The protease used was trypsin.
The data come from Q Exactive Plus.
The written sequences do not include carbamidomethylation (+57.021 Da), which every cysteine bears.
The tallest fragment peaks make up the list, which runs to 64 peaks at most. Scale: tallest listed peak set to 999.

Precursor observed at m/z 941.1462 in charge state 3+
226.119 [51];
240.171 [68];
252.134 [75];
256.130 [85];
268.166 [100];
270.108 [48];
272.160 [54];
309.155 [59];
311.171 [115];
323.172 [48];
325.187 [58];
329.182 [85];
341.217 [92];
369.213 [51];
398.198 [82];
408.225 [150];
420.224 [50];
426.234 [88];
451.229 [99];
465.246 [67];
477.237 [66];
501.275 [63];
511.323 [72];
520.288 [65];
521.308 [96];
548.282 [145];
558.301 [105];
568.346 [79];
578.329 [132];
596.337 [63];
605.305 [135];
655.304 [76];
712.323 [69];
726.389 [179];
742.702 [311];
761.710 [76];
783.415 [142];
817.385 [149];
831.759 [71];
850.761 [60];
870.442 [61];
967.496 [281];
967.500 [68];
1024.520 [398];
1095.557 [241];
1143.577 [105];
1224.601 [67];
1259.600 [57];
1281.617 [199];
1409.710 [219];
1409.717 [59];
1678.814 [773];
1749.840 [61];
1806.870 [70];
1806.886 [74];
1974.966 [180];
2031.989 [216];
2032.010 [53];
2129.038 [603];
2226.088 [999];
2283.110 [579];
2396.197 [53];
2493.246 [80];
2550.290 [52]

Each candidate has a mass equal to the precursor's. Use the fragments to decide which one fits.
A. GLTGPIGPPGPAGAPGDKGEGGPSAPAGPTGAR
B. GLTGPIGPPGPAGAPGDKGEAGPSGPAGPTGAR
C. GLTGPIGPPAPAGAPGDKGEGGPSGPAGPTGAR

Answer: B
Matched b and y ions by option: 23 for A, 27 for B and 18 for C.

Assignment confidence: 99%
Marked peaks: 226.119 (internal-GPA), 252.134 (internal-GPP), 256.130 (internal-TGP), 268.166 (internal-GPI), 270.108 (internal-PGD), 272.160 (b_3), 309.155 (internal-GPPG), 311.171 (b_4-H2O), 323.172 (internal-PGPA), 325.187 (internal-GPIG), 329.182 (b_4), 369.213 (internal-LTGP), 408.225 (b_5-H2O), 420.224 (internal-PPGPA), 426.234 (b_5), 451.229 (internal-PGPAGA), 501.275 (y_5), 521.308 (b_6-H2O), 548.282 (y_13++), 558.301 (y_6), 568.346 (a_7), 578.329 (b_7-H2O), 596.337 (b_7), 726.389 (y_8), 783.415 (y_9), 850.761 (y_30+++), 870.442 (y_10), 967.496 (y_11), 1024.520 (y_12), 1095.557 (y_13), 1224.601 (y_14), 1281.617 (y_15), 1409.710 (y_16), 1678.814 (y_19), 1749.840 (y_20), 1806.870 (y_21), 1974.966 (y_23), 2031.989 (y_24), 2129.038 (y_25), 2226.088 (y_26), 2283.110 (y_27), 2396.197 (y_28), 2493.246 (y_29), 2550.290 (y_30)